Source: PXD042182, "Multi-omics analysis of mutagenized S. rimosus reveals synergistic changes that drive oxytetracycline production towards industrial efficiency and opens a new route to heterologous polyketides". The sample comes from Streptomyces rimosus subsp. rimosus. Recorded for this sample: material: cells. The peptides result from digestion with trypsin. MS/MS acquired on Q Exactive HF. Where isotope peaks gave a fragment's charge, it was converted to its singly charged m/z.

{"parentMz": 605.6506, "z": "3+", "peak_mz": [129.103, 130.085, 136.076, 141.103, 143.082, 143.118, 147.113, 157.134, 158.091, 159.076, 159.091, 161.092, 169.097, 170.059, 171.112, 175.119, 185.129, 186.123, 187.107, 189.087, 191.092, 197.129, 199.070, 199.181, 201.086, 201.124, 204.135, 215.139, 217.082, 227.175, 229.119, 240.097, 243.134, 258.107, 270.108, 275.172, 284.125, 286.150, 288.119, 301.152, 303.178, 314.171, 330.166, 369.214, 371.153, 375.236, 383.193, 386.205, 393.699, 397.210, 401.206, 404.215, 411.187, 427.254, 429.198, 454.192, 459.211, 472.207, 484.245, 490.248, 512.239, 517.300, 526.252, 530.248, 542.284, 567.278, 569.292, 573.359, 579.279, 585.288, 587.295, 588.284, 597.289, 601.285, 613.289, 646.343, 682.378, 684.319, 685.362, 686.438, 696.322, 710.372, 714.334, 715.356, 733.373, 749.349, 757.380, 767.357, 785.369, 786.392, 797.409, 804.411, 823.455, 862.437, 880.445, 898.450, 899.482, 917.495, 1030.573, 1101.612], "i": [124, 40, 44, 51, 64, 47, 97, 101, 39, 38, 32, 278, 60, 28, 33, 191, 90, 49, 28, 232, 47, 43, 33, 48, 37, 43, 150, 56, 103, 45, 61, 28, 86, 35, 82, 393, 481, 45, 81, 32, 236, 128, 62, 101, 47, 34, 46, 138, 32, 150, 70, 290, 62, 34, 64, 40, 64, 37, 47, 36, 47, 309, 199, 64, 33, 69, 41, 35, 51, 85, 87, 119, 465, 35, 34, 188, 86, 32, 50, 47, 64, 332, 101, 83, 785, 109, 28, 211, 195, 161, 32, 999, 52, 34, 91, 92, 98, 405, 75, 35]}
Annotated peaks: 147.11 y1 +K, 204.14 y2 +G, 275.17 y3 +A, 404.22 y4 +E, 517.30 y5 +I, 646.34 y6 +E, 733.37 y7 +S, 804.41 y8 +A, 917.50 y9 +L, 1030.57 y10 +L, 1101.61 y11 +A, 189.09 b2 +TS, 472.21 b5 +PAD, 585.29 b6 +I, 714.33 b7 +E, 785.37 b8 +A, 898.45 b9 +L, 129.10 y1-H2O, 130.09 y1-NH3, 186.12 y2-H2O, 187.11 y2-NH3, 386.21 y4-H2O, 715.36 y7-H2O, 393.70 y8-H2O++, 899.48 y9-H2O, 454.19 b5-H2O, 567.28 b6-H2O, 696.32 b7-H2O, 767.36 b8-H2O, 880.45 b9-H2O, 161.09 a2, 141.10 internal-PA-CO, 157.13 internal-AL-CO, 159.08 internal-AS, 169.10 internal-PA, 185.13 internal-AL, 199.07 internal-SE-H2O, 199.18 internal-LL-CO, 201.09 internal-EA, 201.12 internal-DI-CO, 215.14 internal-IE-CO, 217.08 internal-SE, 227.18 internal-LL, 229.12 internal-DI, 240.10 internal-EAG-H2O, 243.13 internal-IE, 258.11 internal-EAG, 270.11 internal-ASE-H2O, 284.13 internal-PAD, 288.12 internal-ASE, 314.17 internal-IEA, 330.17 internal-SEI, 397.21 internal-PADI, 401.21 internal-LASE, 427.25 internal-IEAL, 429.20 internal-ADIE, 459.21 internal-SEIE, 526.25 internal-PADIE, 597.29 internal-PADIEA
Potential peptides: {"TSPADIEALLASEIEAGK": 0.99}
PTMs: none
Formula: C78H131N19O30
Calculated monoisotopic mass: 1813.9309 Da
Matched intensity: 76%
Backbone bonds with an ion: 14 of 17
Protein match: Elongation factor Ts (tsf, A0ABY3YYW5)